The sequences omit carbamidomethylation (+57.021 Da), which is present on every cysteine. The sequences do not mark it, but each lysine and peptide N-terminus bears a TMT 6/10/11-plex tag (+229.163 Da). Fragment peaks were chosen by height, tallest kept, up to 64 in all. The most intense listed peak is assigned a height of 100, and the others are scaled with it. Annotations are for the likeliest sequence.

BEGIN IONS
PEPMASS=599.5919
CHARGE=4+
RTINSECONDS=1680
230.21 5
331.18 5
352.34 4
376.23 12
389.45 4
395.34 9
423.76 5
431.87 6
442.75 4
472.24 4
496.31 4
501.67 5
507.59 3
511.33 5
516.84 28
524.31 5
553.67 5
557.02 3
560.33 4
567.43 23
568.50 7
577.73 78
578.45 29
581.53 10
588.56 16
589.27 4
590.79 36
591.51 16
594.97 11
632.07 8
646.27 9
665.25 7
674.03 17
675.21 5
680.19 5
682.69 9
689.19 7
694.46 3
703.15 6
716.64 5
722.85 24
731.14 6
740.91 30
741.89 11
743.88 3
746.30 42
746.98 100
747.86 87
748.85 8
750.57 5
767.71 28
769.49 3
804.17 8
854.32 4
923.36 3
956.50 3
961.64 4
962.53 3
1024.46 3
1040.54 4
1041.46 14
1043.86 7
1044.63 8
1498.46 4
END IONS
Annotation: 376.23 y1, 431.87 y3(2+), 496.31 y4(2+), 682.69 y7(2+), 746.98 y8(2+), 804.17 y9(2+), 331.18 b1, 395.34 b3(2+), 516.84 b5(2+), 581.53 b6(2+), 646.27 b7(2+), 703.15 b8(2+), 767.71 b9(2+)
Peptide matches:
#1 TTKNEEENEKEK: firm, 99%
Elemental formula: C91[13C]16H179N21[15N]4O35
Precursor mass error: -1.2 ppm
Bonds covered: 9 of 11
Protein's organism: Homo sapiens
Neutral mass: 2394.338 Da
Order not fixed by the main ion series: T2-K3, K10-E11

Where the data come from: Sampled organism(s): Homo sapiens. The sample: fraction: 18. Digested with trypsin. These are CID spectra acquired on Orbitrap Fusion Lumos. Fragment tolerance: 0.5 m/z.